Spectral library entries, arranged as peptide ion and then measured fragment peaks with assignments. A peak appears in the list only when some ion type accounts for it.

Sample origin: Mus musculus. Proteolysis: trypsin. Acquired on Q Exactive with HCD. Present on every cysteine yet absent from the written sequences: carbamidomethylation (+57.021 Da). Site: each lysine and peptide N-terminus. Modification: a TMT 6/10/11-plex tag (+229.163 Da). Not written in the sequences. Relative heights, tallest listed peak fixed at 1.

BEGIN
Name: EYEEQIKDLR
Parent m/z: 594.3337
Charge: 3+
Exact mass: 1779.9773
101.071: 0.01 <immonium Q>
102.056: 0.04 <immonium E>
112.087: 0.03 <immonium R-NH3>
136.076: 0.03 <immonium Y>
157.108: 0.02 <y1-H2O>
158.093: 0.06 <y1-NH3>
175.119: 0.29 <y1>
230.170: 0.50 <intact tag>
270.193: 0.02 <y2-H2O>
271.177: 0.10 <y2-NH3>
288.203: 1.00 <y2>
293.113: 0.02 <internal-YE>
331.218: 0.17 <a1>
359.213: 0.28 <b1>
403.230: 0.01 <y3>
473.292: 0.05 <internal-KD>
494.282: 0.02 <a2>
501.320: 0.01 <y6^2>
522.277: 0.07 <b2>
565.840: 0.02 <y7^2>
623.325: 0.03 <a3>
651.319: 0.11 <b3>
689.886: 0.05 <b7^2>
711.900: 0.04 <y9^2>
714.436: 0.03 <internal-QIKD>
747.398: 0.27 <b8^2>
752.365: 0.02 <a4>
780.361: 0.07 <b4>
880.426: 0.02 <a5>
908.420: 0.10 <b5>
1021.503: 0.04 <b6>
END
P(correct): 0.99

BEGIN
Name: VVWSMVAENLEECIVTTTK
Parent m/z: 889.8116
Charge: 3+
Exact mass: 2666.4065
102.055: 0.05 <immonium E>
230.171: 1.00 <intact tag>
301.244: 0.06 <a1>
329.239: 0.05 <b1>
376.276: 0.97 <y1>
477.324: 0.34 <y2>
578.371: 0.13 <y3>
679.419: 0.19 <y4>
683.409: 0.05 <b4-H2O>
778.487: 0.10 <y5>
832.461: 0.15 <b5>
931.527: 0.15 <b6>
1131.607: 0.03 <b8>
END
P(correct): 0.99

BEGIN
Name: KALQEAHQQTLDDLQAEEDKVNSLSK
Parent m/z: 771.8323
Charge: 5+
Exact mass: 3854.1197
101.071: 0.23 <immonium Q>
110.072: 0.62 <immonium H>
230.170: 1.00 <intact tag>
344.145: 0.10 <internal-LDD>
376.276: 0.59 <y1>
450.307: 0.11 <b4^2>
455.607: 0.27 <b8^3>
463.308: 0.20 <y2>
498.292: 0.20 <b9^3>
498.627: 0.20 <b9^3 iso1>
514.829: 0.38 <b5^2>
550.348: 0.46 <b6^2>
608.011: 0.08 <b12^3>
617.398: 0.21 <y7^2>
618.877: 0.38 <b7^2>
646.354: 0.45 <b13^3>
674.912: 0.09 <y8^2>
682.906: 0.23 <b8^2>
739.435: 0.09 <y9^2>
746.934: 0.10 <b9^2>
777.465: 0.08 <y5>
788.457: 0.08 <b10-H2O^2>
803.955: 0.14 <y10^2>
839.474: 0.26 <y11^2>
894.993: 0.16 <y12-NH3^2>
903.499: 0.08 <y12^2>
969.032: 0.13 <b13^2>
969.528: 0.17 <b13^2 iso1>
1028.647: 0.07 <b5>
1099.693: 0.11 <b6>
END
P(correct): 0.99

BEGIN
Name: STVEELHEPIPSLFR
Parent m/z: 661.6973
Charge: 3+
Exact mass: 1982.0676
102.055: 0.04 <immonium E>
110.072: 1.00 <immonium H>
120.081: 0.06 <immonium F>
157.097: 0.01 <internal-PS-CO>
158.092: 0.04 <y1-NH3>
167.081: 0.04 <internal-PS-H2O>
175.119: 0.13 <y1>
183.149: 0.06 <internal-PI-CO>
185.092: 0.03 <internal-PS>
201.124: 0.02 <internal-TV>
211.144: 0.03 <internal-PI>
223.155: 0.02 <internal-LH-CO>
230.170: 0.14 <intact tag>
239.114: 0.05 <internal-HE-CO>
249.098: 0.08 <internal-HE-H2O>
251.150: 0.05 <internal-LH>
259.092: 0.03 <internal-EE>
267.109: 0.06 <internal-HE>
280.165: 0.05 <internal-IPS-H2O>
298.176: 0.05 <internal-IPS>
305.160: 0.03 <y2-NH3>
317.202: 0.04 <b1>
362.183: 0.02 <internal-ELH-H2O>
380.192: 0.02 <internal-ELH>
390.254: 0.01 <a2>
400.239: 0.01 <b2-H2O>
418.250: 0.09 <b2>
445.245: 0.02 <internal-PSLF>
489.325: 0.03 <a3>
513.277: 0.06 <b7^2>
517.318: 0.09 <b3>
522.305: 0.02 <y4>
577.798: 0.04 <b8^2>
602.329: 0.07 <y5-NH3>
618.367: 0.04 <a4>
619.356: 0.16 <y5>
626.323: 0.02 <b9^2>
626.825: 0.03 <b9^2 iso1>
646.361: 0.22 <b4>
747.408: 0.07 <a5>
757.399: 0.02 <b5-H2O>
775.403: 0.52 <b5>
811.484: 0.01 <y7-H2O>
829.492: 0.49 <y7>
860.494: 0.05 <a6>
870.476: 0.01 <b6-H2O>
888.487: 0.30 <b6>
940.523: 0.03 <y8-H2O>
958.535: 0.05 <y8>
END
P(correct): 0.99